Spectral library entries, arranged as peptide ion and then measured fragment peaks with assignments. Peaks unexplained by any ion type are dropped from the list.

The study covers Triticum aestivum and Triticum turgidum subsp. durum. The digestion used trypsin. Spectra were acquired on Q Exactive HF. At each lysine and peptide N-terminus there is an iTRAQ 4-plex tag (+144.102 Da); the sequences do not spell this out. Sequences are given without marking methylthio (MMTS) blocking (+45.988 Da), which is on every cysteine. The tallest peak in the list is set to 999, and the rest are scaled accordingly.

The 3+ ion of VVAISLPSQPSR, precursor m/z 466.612
101.07 [89] "imm. Q"
112.09 [37] "imm. R-NH3"
145.11 [161] "tag ion"
157.10 [64] "int(PS-CO)"
175.12 [193] "y(1)"
185.09 [64] "int(PS)"
244.18 [98] "b(1)"
262.15 [46] "y(2)"
342.17 [91] "y(3)-NH3"
343.25 [167] "b(2)"
359.20 [234] "y(3)"
414.28 [488] "b(3)"
487.26 [72] "y(4)"
527.36 [138] "b(4)"
574.29 [371] "y(5)"
596.39 [515] "b(5)-H2O"
614.40 [227] "b(5)"
653.34 [91] "y(6)-H2O"
671.35 [999] "y(6)"
Estimated confidence: firm

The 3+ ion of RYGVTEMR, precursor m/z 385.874
102.05 [35] "imm. E"
104.05 [35] "imm. M"
112.09 [32] "imm. R-NH3"
136.08 [79] "imm. Y"
145.11 [90] "tag ion"
151.11 [44] "b(1)^2"
158.09 [59] "y(1)-NH3"
175.12 [165] "y(1)"
261.15 [69] "b(3)^2"
289.13 [79] "y(2)-NH3"
306.16 [254] "y(2)"
310.68 [31] "b(4)^2"
352.20 [51] "b(5)-H2O^2"
417.19 [37] "y(3)-H2O"
425.73 [43] "b(6)^2"
435.20 [118] "y(3)"
447.24 [48] "b(2)-NH3"
504.27 [155] "b(3)-NH3"
536.24 [156] "y(4)"
1155.60 [999] "precursor"
Estimated confidence: firm

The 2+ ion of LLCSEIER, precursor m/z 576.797
102.05 [26] "imm. E"
112.09 [34] "imm. R-NH3"
145.11 [377] "tag ion"
158.09 [68] "y(1)-NH3"
175.12 [393] "y(1)"
230.20 [103] "a(1)"
258.19 [126] "b(1)"
287.14 [43] "y(2)-NH3"
304.16 [28] "y(2)"
366.08 [40] "int(CSE)"
371.28 [36] "b(2)"
417.24 [84] "y(3)"
479.16 [23] "int(LCSE)"
546.29 [23] "y(4)"
589.29 [21] "b(4)-H2O"
633.32 [67] "y(5)"
718.34 [50] "b(5)-H2O"
736.34 [113] "b(5)"
782.31 [324] "y(6)"
895.40 [713] "y(7)"
1152.58 [999] "precursor"
Estimated confidence: firm

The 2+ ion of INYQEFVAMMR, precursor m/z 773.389
101.07 [226] "imm. Q"
120.08 [135] "imm. F"
136.08 [139] "imm. Y"
145.11 [382] "tag ion"
175.12 [142] "y(1)"
230.20 [124] "a(1)"
258.19 [122] "b(1)"
372.23 [92] "b(2)"
437.20 [61] "y(3)"
507.30 [78] "a(3)"
663.36 [80] "b(4)"
754.37 [133] "y(6)"
764.86 [87] "precursor-NH3^2"
792.39 [81] "b(5)"
883.42 [133] "y(7)"
939.47 [86] "b(6)"
1011.48 [183] "y(8)"
1174.52 [129] "y(9)"
1288.57 [412] "y(10)"
1545.77 [999] "precursor"
Estimated confidence: firm

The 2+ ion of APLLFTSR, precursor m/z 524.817
112.09 [17] "imm. R-NH3"
120.08 [53] "imm. F"
145.11 [259] "tag ion"
175.12 [103] "y(1)"
188.15 [247] "a(1)"
216.15 [136] "b(1)"
245.12 [25] "y(2)-NH3"
262.15 [15] "y(2)"
324.23 [58] "int(PLL)"
346.17 [22] "y(3)-NH3"
363.19 [22] "y(3)"
426.28 [59] "b(3)"
493.24 [33] "y(4)-NH3"
510.27 [92] "y(4)"
539.37 [43] "b(4)"
623.35 [138] "y(5)"
736.43 [92] "y(6)"
815.46 [59] "y(7)-H2O"
833.48 [999] "y(7)"
1048.63 [544] "precursor"
Estimated confidence: firm